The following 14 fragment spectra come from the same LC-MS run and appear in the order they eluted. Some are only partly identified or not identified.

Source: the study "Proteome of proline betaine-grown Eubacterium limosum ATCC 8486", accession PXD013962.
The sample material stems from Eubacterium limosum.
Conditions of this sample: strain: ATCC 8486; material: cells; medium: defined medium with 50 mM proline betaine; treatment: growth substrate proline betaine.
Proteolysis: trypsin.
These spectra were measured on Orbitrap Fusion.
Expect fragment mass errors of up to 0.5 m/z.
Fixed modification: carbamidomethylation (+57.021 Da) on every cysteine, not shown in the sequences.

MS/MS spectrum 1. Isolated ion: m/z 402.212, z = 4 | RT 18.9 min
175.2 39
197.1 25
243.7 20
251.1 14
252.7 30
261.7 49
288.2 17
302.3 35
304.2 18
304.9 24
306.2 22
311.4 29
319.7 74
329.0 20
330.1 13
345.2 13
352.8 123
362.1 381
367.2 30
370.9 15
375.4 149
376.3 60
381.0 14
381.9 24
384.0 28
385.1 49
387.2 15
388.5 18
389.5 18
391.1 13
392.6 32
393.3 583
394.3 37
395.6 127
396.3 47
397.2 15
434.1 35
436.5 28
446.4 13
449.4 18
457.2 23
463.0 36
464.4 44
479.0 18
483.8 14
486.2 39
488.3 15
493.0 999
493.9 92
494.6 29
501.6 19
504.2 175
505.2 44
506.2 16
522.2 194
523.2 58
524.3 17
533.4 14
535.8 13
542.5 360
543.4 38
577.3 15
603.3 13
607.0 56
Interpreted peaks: 493.0 b8²⁺, 393.3 y3, 362.1 b9³⁺, 542.5 b9²⁺, 522.2 y4, 504.2 y4-H2O, 523.2 y4 iso1, 175.2 y1, 394.3 y3 iso1, 306.2 y2
Ranked matches:
- LHKPHEEIVESMR isolated at M+1 (0.99)

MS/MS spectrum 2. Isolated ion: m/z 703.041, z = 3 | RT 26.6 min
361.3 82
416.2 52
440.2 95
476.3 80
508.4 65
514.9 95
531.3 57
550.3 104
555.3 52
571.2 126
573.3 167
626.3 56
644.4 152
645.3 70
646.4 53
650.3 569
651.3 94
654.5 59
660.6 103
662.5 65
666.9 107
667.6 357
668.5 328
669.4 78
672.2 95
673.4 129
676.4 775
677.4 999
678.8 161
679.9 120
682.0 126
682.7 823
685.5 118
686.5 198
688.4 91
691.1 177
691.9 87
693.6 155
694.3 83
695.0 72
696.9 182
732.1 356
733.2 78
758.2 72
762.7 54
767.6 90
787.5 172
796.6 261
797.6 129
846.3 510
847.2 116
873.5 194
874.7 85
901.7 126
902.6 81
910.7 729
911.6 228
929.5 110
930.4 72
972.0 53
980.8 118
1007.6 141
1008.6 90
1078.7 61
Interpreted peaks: 910.7 y16²⁺, 650.3 y17³⁺, 846.3 y15²⁺, 667.6 y12²⁺, 732.1 y13²⁺, 796.6 y14²⁺, 686.5 y6, 873.5 b16²⁺, 696.9 precursor-H2O³⁺, 787.5 y7, 573.3 y5, 644.4 b6, 1007.6 y9, 980.8 b18²⁺, 929.5 b8, 550.3 b10²⁺, 660.6 b12²⁺, 514.9 b9²⁺, 767.6 b14²⁺, 1008.6 y9 iso1, 361.3 y3, 476.3 y4, 930.4 b8 iso1, 645.3 b6 iso1, 1078.7 y10, 626.3 b6-H2O, 416.2 b4
Ranked matches:
- ASKEVEERVAGYTLPDLTK isolated at M+1 (0.99)

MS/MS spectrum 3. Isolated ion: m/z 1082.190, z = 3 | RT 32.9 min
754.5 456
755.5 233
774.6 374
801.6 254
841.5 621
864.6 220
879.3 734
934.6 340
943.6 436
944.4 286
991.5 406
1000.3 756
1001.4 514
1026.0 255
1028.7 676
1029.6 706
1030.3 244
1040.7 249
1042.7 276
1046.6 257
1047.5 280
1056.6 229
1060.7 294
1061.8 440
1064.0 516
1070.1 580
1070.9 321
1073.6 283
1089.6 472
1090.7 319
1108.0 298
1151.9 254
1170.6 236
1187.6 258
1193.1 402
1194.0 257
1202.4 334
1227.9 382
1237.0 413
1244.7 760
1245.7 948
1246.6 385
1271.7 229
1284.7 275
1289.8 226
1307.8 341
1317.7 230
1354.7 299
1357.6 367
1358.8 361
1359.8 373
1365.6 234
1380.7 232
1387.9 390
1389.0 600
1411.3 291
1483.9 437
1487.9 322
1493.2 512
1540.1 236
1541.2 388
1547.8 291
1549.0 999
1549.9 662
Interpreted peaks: 1245.7 b24²⁺, 1244.7 y12, 1029.6 y9, 841.5 y7, 754.5 y6, 1359.8 b12, 1357.6 y13, 1358.8 y13 iso1, 1202.4 b23²⁺, 1108.0 b21²⁺, 1411.3 b27²⁺, 1187.6 y11, 1151.9 b22²⁺, 1170.6 y11-NH3, 755.5 y6 iso1, 1380.7 y25²⁺
Ranked matches:
- AVAQ[+0.9840]LKPDMMICEPTSLIGTGSTSSEDYIK isolated at M+1 (0.65)
- AVAQLKPDMMICEPTSLIGTGSTSSEDYIK isolated at M+2 (0.25)

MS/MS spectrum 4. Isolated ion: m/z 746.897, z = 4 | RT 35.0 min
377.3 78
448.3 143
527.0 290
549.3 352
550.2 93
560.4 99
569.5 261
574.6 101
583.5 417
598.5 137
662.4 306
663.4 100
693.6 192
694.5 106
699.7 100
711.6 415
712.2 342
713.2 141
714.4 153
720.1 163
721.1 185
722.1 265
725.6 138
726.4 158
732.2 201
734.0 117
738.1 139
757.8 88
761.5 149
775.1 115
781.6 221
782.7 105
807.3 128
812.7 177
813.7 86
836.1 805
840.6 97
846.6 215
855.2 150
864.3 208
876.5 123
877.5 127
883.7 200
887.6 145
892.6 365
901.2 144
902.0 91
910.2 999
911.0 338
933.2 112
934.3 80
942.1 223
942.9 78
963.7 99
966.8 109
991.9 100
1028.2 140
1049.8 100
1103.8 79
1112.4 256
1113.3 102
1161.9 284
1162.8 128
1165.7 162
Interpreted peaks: 910.2 y17²⁺, 583.5 b12²⁺, 549.3 y5, 712.2 y13²⁺, 662.4 y6, 527.0 b11²⁺, 1161.9 b23²⁺, 1112.4 b22²⁺, 781.6 b16²⁺, 732.2 b15²⁺, 883.7 b18²⁺, 1165.7 b12, 855.2 b17²⁺, 761.5 y7 or y14²⁺, 448.3 y4, 598.5 b6, 876.5 y8, 933.2 b19²⁺, 966.8 y18²⁺, 663.4 y6 iso1, 560.4 y10²⁺, 550.2 y5 iso1, 377.3 y3
Ranked matches:
- KVVISAPAGNDLPTVVFGVNEDVLTADDK isolated at M+1 (0.99)

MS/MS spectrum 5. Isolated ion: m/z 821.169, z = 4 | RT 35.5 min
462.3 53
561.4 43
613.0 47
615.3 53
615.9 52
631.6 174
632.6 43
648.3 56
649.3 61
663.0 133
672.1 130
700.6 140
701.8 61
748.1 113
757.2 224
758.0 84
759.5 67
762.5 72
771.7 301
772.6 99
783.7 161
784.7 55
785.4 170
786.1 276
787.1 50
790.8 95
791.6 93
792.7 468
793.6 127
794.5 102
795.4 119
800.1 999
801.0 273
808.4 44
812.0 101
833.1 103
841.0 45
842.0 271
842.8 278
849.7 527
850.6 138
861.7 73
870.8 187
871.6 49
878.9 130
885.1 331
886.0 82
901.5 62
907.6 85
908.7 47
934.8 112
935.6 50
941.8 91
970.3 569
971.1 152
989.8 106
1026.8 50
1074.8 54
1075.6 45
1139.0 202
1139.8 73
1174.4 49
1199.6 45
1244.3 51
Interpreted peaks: 800.1 y15²⁺, 970.3 y19²⁺, 849.7 y16²⁺, 792.7 b16²⁺, 885.1 y17²⁺, 771.7 y14²⁺, 842.0 b17²⁺, 870.8 b18²⁺, 785.4 a8, 700.6 b14²⁺, 672.1 b13²⁺, 795.4 y7, 833.1 b17-H2O²⁺, 941.8 y18²⁺, 907.6 b27³⁺, 648.3 y6, 615.3 b12²⁺, 1026.8 y20²⁺, 613.0 y11²⁺, 561.4 y5
Ranked matches:
- GSQAILDKVTDTLGLAVGDTTEDGKFSVDATR isolated at M+1 (0.90)

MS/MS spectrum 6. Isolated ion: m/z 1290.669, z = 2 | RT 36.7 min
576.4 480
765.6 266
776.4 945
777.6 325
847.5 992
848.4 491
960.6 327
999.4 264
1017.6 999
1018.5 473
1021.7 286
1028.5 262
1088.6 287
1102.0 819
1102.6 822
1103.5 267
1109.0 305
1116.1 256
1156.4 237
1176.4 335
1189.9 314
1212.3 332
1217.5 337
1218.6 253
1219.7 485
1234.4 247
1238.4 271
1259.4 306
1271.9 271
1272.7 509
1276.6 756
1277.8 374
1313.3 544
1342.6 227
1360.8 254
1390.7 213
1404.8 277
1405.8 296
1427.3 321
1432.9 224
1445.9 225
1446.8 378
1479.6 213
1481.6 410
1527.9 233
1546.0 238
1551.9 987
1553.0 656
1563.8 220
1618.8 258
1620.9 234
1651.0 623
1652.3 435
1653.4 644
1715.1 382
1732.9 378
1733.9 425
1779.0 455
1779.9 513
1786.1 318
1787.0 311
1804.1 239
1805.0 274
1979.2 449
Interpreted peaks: 1017.6 y10, 847.5 y8, 1551.9 y15, 776.4 y7, 1276.6 y13, 1553.0 y15 iso1, 1651.0 y16, 1779.9 y17 iso1, 848.4 y8 iso1, 576.4 y5, 1018.5 y10 iso1, 1779.0 y17, 1979.2 y19, 1733.9 b17 iso1, 1732.9 b17, 1277.8 y13 iso1, 1176.4 y23²⁺, 960.6 y9, 777.6 y7 iso1, 1189.9 y12, 1405.8 y14 iso1, 1088.6 y11, 1404.8 y14, 1805.0 b18 iso1, 1028.5 b10, 1804.1 b18, 1546.0 b15-NH3, 1390.7 b13
Ranked matches:
- IDGTTITVQVFQSTAGLAAENSVTR isolated at M+1 (0.99)

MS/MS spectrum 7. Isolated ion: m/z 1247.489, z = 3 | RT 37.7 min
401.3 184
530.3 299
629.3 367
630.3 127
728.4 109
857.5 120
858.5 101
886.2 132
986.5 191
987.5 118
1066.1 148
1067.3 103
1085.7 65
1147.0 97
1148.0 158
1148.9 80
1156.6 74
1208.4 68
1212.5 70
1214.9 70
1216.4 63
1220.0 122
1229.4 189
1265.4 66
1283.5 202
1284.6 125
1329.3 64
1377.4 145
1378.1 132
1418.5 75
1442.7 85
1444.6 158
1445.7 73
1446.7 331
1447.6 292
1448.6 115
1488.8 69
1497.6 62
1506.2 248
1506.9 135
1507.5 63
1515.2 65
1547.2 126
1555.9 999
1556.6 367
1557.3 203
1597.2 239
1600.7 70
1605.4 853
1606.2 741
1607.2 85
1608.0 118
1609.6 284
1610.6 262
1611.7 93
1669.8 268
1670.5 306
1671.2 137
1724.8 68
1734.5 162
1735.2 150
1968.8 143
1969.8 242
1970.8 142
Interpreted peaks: 1555.9 b25²⁺, 1605.4 b26²⁺, 629.3 y5, 1446.7 b12, 530.3 y4, 1447.6 b12 iso1, 1609.6 b13, 1669.8 b27²⁺, 1610.6 b13 iso1, 1506.2 b24²⁺, 1283.5 b11, 986.5 y8, 401.3 y3, 1734.5 b28²⁺, 1444.6 y12, 1148.0 b18²⁺, 1377.4 b22²⁺, 1968.8 b16, 886.2 y14²⁺, 630.3 y5 iso1, 1284.6 b11 iso1, 857.5 y7, 987.5 y8 iso1, 728.4 y6, 1147.0 y18²⁺, 1418.5 a12, 1445.7 y12 iso1, 1724.8 b14, 1265.4 b11-H2O, 1085.7 y9
Ranked matches:
- VFGMEMDDDDQYYDDEYYDDEVEEVVEEPR isolated at M+2 (0.99)

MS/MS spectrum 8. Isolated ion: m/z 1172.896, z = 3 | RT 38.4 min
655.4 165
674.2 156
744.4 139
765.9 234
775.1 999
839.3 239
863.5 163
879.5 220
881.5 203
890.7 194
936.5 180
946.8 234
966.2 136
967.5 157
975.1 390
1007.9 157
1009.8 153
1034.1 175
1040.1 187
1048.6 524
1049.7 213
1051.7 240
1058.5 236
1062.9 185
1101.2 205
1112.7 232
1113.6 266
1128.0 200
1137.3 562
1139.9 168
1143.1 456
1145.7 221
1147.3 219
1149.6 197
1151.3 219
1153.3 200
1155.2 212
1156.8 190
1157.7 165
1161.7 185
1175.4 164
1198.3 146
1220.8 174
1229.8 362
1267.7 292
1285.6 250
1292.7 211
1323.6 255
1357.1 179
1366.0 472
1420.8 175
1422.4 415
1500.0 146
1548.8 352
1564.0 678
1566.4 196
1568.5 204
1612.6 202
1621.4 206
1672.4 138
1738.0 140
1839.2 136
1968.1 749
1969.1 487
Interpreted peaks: 775.1 y16²⁺, 1968.1 b19, 1564.0 y32²⁺, 1048.6 y21²⁺, 1969.1 b19 iso1, 1366.0 y28²⁺, 1422.4 y29²⁺, 975.1 y20²⁺, 1229.8 y25²⁺, 1548.8 y16, 839.3 y17²⁺, 1058.5 b10, 946.8 y19²⁺, 1112.7 y23²⁺, 1145.7 b11, 879.5 y8, 1292.7 b12, 936.5 y9, 1420.8 b14, 1220.8 y25-H2O²⁺, 655.4 b6-H2O, 1738.0 b17, 1839.2 b18, 966.2 y20-H2O²⁺
Ranked matches:
- EFLPSVLSGQSFGAFGLTEPNAGSDAGGCITTATR isolated at M+1 (0.90)

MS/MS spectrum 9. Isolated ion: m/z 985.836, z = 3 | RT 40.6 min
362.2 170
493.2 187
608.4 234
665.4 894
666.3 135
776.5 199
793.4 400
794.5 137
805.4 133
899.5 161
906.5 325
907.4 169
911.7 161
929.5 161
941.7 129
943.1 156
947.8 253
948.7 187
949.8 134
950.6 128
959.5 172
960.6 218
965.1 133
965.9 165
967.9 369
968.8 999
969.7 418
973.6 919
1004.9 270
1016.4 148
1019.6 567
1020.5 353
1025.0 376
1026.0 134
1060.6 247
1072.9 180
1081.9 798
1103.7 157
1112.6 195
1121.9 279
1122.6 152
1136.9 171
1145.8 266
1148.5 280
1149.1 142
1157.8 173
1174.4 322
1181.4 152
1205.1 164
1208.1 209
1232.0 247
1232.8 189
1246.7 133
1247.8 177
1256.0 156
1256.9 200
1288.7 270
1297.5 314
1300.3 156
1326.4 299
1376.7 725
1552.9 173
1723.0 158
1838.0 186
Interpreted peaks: 968.8 b18²⁺, 665.4 y7, 1081.9 b20²⁺, 1376.7 b26²⁺, 1019.6 y10, 793.4 y8, 1025.0 b19²⁺, 1020.5 y10 iso1, 906.5 y9, 1174.4 b22²⁺, 1297.5 b24²⁺, 1121.9 y21²⁺, 1288.7 b12, 1004.9 y19²⁺, 1145.8 b21²⁺, 1232.0 b23²⁺, 1060.6 b10, 608.4 y6, 1112.6 y21-H2O²⁺, 493.2 y5, 1072.9 b20-H2O²⁺, 1552.9 b14, 362.2 y4, 907.4 y9 iso1, 929.5 b9-H2O, 1723.0 b16, 1300.3 y25²⁺, 794.5 y8 iso1, 666.3 y7 iso1, 805.4 b15²⁺
Ranked matches:
- ELIANTASFINNYTGLNVLLQGDMGTGK isolated at M+1 (0.85)
- ELIANTASFINNYTGLN[+0.9840]VLLQGDMGTGK (0.10)

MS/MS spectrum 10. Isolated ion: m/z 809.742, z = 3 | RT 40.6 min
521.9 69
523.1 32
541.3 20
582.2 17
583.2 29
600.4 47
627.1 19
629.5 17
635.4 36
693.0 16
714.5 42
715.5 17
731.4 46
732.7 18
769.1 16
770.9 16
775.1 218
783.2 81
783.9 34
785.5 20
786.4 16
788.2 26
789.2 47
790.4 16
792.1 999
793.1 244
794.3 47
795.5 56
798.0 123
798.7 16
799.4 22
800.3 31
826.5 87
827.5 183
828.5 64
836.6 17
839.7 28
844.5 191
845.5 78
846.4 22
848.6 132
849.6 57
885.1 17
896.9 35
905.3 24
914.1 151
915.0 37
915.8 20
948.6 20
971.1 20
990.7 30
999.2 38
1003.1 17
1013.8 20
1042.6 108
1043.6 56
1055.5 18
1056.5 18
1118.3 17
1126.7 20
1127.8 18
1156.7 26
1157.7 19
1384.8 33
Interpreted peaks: 792.1 y13²⁺, 844.5 b8, 827.5 b8-NH3, 914.1 y15²⁺, 848.6 y14²⁺, 1042.6 y8, 826.5 b8-H2O, 783.2 y13-H2O²⁺, 845.5 b8 iso1, 521.9 y8²⁺, 828.5 b8-NH3 iso1, 1043.6 y8 iso1, 600.4 b6, 731.4 b7, 714.5 b7-NH3, 999.2 y17²⁺, 635.4 y5, 1384.8 b13, 1156.7 y9, 1126.7 b20²⁺, 1157.7 y9 iso1, 715.5 b7-NH3 iso1
Ranked matches:
- TNTLGIMIPDITNPFYTEMVR isolated at M+1 (0.99)

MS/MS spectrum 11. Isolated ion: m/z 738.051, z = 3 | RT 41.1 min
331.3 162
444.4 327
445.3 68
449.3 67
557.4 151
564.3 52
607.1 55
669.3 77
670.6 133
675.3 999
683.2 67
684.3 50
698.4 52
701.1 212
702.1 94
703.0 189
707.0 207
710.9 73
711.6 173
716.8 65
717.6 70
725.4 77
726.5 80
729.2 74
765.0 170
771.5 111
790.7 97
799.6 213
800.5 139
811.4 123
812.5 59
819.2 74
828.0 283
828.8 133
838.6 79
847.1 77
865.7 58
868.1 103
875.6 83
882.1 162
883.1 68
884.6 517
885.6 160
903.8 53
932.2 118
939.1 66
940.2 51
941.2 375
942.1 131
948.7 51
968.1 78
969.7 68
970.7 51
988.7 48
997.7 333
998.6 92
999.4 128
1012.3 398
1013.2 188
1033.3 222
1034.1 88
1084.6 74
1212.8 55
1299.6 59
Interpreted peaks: 884.6 b17²⁺, 1012.3 y19²⁺, 941.2 b18²⁺, 997.7 b19²⁺, 444.4 y4, 828.0 b16²⁺, 1033.3 b20²⁺, 799.6 y7, 701.1 y14²⁺, 707.0 b14²⁺, 765.0 y15²⁺, 882.1 y17²⁺, 331.3 y3, 557.4 y5, 800.5 y7 iso1, 670.6 y6, 999.4 b9, 811.4 b7, 932.2 b18-H2O²⁺, 771.5 b15²⁺, 875.6 b17-H2O²⁺, 838.6 y16²⁺, 1084.6 y10, 969.7 y9, 445.3 y4 iso1, 683.2 b6, 449.3 b4, 1299.6 b13, 812.5 b7 iso1, 1212.8 y12, 607.1 y12²⁺, 564.3 b11²⁺, 970.7 y9 iso1, 988.7 b19-H2O²⁺
Ranked matches:
- TSPYSFQGMGADGLELLLLAK isolated at M+1 (0.99)

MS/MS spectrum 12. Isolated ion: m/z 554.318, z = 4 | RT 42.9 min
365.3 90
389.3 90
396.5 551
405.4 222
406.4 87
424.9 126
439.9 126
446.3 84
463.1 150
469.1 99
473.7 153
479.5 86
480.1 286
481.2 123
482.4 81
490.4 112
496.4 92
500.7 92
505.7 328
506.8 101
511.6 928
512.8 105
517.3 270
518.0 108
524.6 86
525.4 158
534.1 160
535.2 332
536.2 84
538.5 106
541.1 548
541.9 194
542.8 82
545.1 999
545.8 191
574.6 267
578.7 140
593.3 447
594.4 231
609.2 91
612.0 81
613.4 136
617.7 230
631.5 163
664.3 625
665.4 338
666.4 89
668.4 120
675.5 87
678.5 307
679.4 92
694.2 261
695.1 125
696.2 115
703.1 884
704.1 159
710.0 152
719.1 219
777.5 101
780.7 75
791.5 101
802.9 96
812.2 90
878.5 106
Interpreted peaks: 703.1 y14²⁺, 664.3 y6, 593.3 y5, 665.4 y6 iso1, 678.5 b6-H2O, 480.1 y4, 574.6 y11²⁺, 594.4 y5 iso1, 405.4 b7²⁺, 719.1 b14²⁺, 545.8 y10²⁺, 481.2 y4 iso1, 668.4 b13²⁺ or a6, 490.4 b9²⁺, 878.5 y8, 791.5 b7-H2O, 777.5 y7, 679.4 b6-H2O iso1, 365.3 y3, 612.0 b12²⁺
Ranked matches:
- EIKPDIIGISGVLTLAIDSMK isolated at M+1 (0.99)

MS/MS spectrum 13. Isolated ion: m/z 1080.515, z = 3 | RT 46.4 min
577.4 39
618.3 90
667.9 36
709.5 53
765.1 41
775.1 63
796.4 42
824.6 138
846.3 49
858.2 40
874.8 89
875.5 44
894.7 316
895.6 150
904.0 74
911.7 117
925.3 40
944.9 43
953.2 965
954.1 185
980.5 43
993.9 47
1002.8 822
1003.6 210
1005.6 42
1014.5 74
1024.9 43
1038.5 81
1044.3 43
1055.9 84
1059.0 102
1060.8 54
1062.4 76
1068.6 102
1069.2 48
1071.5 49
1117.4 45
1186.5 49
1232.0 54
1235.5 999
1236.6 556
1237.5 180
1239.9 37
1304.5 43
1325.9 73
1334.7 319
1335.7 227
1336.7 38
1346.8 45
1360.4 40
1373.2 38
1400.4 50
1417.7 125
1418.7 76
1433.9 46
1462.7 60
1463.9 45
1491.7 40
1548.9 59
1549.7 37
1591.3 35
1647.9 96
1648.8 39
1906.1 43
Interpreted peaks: 1235.5 y11, 953.2 b18²⁺, 1002.8 b19²⁺, 1236.6 y11 iso1, 1334.7 y12, 894.7 b17-H2O²⁺, 1335.7 y12 iso1, 824.6 b15²⁺, 1417.7 b13, 911.7 y17²⁺, 1647.9 b15, 618.3 y11²⁺, 874.8 b16²⁺, 1418.7 b13 iso1, 1548.9 b14, 1304.5 b12, 796.4 y15²⁺, 577.4 y5, 1648.8 b15 iso1, 667.9 y12²⁺
Ranked matches:
- YEEGAVENLLDALMVTGVVPDEGLFEEDGK isolated at M+1 (0.90)

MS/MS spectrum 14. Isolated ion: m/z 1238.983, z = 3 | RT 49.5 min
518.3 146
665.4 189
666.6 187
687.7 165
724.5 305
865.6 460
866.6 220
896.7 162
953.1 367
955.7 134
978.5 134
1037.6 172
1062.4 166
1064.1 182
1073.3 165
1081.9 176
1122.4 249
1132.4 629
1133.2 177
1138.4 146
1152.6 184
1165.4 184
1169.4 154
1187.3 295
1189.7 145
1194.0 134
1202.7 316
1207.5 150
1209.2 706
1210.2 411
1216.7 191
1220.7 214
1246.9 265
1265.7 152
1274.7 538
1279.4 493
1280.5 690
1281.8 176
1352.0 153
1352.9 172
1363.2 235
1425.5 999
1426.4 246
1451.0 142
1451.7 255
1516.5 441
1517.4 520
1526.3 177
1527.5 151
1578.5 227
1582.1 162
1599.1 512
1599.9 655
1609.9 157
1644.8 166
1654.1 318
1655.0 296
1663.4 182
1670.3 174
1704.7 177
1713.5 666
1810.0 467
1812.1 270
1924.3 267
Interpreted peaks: 1425.5 b28²⁺, 1209.2 b24-H2O²⁺, 1132.4 b22²⁺, 1599.1 b31²⁺, 1279.4 y11, 1810.0 b18, 865.6 y7, 1516.5 b30-H2O²⁺, 953.1 y17²⁺, 1654.1 b16, 724.5 b7, 1655.0 b16 iso1, 1246.9 b25²⁺, 1451.7 y13, 866.6 y7 iso1, 665.4 y5, 1663.4 b32²⁺, 1081.9 y20²⁺, 1644.8 y31²⁺, 896.7 y16²⁺ or b18-H2O²⁺, 518.3 y4, 978.5 y8
Ranked matches:
- EAILSPLLETEIDGATGVLLNITAGEDLSLFEVDR isolated at M+1 (0.90)